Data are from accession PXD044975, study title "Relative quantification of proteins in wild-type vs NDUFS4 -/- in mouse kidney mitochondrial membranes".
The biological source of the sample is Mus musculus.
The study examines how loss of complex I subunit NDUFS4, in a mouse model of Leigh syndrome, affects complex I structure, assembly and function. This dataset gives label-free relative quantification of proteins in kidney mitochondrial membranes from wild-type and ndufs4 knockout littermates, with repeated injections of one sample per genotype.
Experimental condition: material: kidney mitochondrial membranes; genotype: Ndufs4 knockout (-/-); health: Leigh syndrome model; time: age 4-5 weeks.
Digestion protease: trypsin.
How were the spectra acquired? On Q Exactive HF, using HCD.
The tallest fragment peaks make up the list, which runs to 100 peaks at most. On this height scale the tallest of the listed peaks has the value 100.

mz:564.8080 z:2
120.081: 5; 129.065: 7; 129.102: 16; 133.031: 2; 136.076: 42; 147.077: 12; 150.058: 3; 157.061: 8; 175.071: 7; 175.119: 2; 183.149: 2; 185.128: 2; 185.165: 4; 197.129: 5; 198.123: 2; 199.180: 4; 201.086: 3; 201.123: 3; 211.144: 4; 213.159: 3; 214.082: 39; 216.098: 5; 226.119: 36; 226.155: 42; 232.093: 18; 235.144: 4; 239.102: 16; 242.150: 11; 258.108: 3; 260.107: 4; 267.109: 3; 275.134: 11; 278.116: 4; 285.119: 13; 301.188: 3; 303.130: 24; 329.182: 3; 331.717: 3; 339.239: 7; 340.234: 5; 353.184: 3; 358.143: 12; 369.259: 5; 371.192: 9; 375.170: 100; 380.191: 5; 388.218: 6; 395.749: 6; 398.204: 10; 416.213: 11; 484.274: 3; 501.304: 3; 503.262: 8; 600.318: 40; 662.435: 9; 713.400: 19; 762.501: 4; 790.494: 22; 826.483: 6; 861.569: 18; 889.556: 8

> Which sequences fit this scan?
SSGALLPKPQM
Confidence: 0.99

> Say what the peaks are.
129.065 = internal GA; 147.077 = a2; 150.058 = y1; 157.061 = b2-H2O; 175.071 = b2; 183.149 = internal LP-CO; 185.128 = internal AL; 198.123 = internal PQ-CO; 211.144 = internal LP; 214.082 = b3-H2O; 216.098 = internal SGA; 226.119 = internal PQ; 226.155 = internal PK; 232.093 = b3; 242.150 = internal GAL; 260.107 = y2-H2O; 275.134 = a4; 278.116 = y2; 285.119 = b4-H2O; 303.130 = b4; 329.182 = internal SGAL; 339.239 = internal LPK; 358.143 = y3-NH3; 375.170 = y3; 388.218 = a5; 398.204 = b5-H2O; 416.213 = b5; 503.262 = y4; 600.318 = y5; 713.400 = y6; 826.483 = y7

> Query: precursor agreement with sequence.
The mass error is +0.5 ppm, as the calculated m/z is 564.8077.

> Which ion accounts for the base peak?
Peak m/z 375.170 -> y3: the last 3 residues (PQM), charge 1+.